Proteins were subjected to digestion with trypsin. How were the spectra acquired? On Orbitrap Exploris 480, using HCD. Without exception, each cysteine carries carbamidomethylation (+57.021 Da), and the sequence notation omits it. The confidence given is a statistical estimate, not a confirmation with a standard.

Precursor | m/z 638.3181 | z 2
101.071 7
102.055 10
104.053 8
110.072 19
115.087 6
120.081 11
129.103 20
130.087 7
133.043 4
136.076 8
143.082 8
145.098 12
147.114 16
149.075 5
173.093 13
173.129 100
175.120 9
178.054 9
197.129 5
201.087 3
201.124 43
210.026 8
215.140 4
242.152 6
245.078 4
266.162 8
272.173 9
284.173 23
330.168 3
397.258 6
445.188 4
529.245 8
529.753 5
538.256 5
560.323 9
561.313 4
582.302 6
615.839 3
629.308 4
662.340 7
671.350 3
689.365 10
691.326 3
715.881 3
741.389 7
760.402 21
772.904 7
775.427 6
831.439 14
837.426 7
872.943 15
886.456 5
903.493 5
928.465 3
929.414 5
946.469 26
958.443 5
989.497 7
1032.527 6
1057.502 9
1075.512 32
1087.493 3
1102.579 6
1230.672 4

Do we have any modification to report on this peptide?
The answer is no.

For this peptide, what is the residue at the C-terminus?
K, that is, lysine.

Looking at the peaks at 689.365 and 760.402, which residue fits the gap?
Difference 71.037, in line with alanine (A) (residue mass 71.037).

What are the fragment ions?
147.114 is y1 +K; 284.173 is y2 +H; 397.258 is y3 +I; 560.323 is y4 +Y; 689.365 is y5 +E; 760.402 is y6 +A; 831.439 is y7 +A; 946.469 is y8 +D; 1075.512 is y9 +E; 538.256 is y9(2+); 201.124 is b2 +SL; 330.168 is b3 +E; 129.103 is y1-H2O; 130.087 is y1-NH3; 266.162 is y2-H2O; 671.350 is y5-H2O; 928.465 is y8-H2O; 1057.502 is y9-H2O; 173.129 is a2; 629.308 is parent-H2O(2+); 115.087 is int(AA-CO); 143.082 is int(AA); 173.093 is int(AE-CO); 201.087 is int(AE); 245.078 is int(ED); 102.055 is imm E; 110.072 is imm H; 136.076 is imm Y

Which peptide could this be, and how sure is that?
SLEDAAEYIHK [high, 99%]

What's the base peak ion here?
The identity of the m/z 173.129 peak is a2: the first 2 residues (SL), charge 1+, minus CO.

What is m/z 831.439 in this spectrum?
m/z 831.439 is identified as y7, representing the last 7 residues (AAEYIHK), charge 1+.